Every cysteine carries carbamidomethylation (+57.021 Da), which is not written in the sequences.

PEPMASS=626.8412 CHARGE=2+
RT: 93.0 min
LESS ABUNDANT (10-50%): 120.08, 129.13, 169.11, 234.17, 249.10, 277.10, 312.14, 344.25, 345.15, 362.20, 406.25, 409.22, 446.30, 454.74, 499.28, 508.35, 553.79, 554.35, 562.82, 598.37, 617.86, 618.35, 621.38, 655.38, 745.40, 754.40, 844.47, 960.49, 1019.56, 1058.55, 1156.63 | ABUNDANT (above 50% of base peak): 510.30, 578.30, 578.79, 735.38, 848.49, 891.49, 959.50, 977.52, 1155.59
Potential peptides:
* PPVDVFVHQSK - 0.99
Modifications: none
Elemental formula: C58H89N15O16
Error: +5.3 ppm
Protein: Protein lin-28 homolog A (LIN28A, Q9H9Z2)
Position in protein: 68-78
Order taken from the database: none
Identified fragments: y2 234.17, y3 362.20, y4 499.28, y5 598.37, y6 745.40, y7 844.47, y8 959.50, y9 1058.55, y10 1155.59, y10²⁺ 578.30, b4 409.22, b5 508.35, b6 655.38, b7 754.40, b8 891.49, b8²⁺ 446.30, b9 1019.56, b9²⁺ 510.30, b10²⁺ 553.79, y1-H2O 129.13, y3-H2O 344.25, y3-NH3 345.15, p-H2O²⁺ 617.86, immonium F 120.08, y8 iso1 960.49, y10 iso1 1156.63

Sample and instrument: Sampled organism(s): Homo sapiens. For digestion, trypsin was used. Setup: Orbitrap Fusion Lumos, HCD. MS2 resolution: low (0.5 m/z tolerance).